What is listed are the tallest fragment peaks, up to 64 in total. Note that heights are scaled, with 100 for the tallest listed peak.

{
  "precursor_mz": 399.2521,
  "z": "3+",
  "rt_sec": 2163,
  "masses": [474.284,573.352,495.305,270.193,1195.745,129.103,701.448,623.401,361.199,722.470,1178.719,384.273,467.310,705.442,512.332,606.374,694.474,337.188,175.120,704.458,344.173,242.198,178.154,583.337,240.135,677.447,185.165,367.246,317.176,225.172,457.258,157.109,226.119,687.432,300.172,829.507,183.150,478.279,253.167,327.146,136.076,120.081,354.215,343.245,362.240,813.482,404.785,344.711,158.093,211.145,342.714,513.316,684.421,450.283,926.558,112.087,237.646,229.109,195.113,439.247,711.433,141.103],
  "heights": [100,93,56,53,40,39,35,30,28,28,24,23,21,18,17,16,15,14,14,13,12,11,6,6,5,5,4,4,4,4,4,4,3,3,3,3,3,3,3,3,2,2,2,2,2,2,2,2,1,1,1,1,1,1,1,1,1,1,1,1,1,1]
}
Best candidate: RLPQKVIWR
Assignment confidence: 0.99
Competing matches: none found
Monoisotopic mass: 1194.7349 Da
Explained intensity: 78%
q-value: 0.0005
Protein: 2-hydroxyacylsphingosine 1-beta-galactosyltransferase (UGT8, Q16880)
Protein's organism: Homo sapiens
Fragment annotation:
- imm(R-NH3), 112.087
- y1-H2O+, 157.109
- y1-NH3+, 158.093
- y1+, 175.120
- int. LP-CO, 183.150
- int. LP, 211.145
- int. PQ, 226.119
- y3++, 237.646
- a2+, 242.198
- b2-NH3+, 253.167
- b2+, 270.193
- int. IW, 300.172
- y5-NH3++, 342.714
- y2-NH3+, 344.173
- int. PQK, 354.215
- y2+, 361.199
- b3+, 367.246
- y3-NH3+, 457.258
- a4+, 467.310
- y3+, 474.284
- b4-NH3+, 478.279
- b4+, 495.305
- y4+, 573.352
- b5-NH3+, 606.374
- b5+, 623.401
- y5-NH3+, 684.421
- a6+, 694.474
- y5+, 701.448
- b6-H2O+, 704.458
- b6-NH3+, 705.442
- b6+, 722.470
- y6+, 829.507
- y7+, 926.558
- prec+, 1195.745

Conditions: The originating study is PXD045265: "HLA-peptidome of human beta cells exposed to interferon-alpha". Biological source: Homo sapiens. Sample conditions: strain: ECN90 beta-cell line; material: pancreatic beta cells; treatment: interferon-alpha; fraction: even HPLC fractions pool. The peptides went into the measurement without being digested by a protease. Acquired on Q Exactive HF.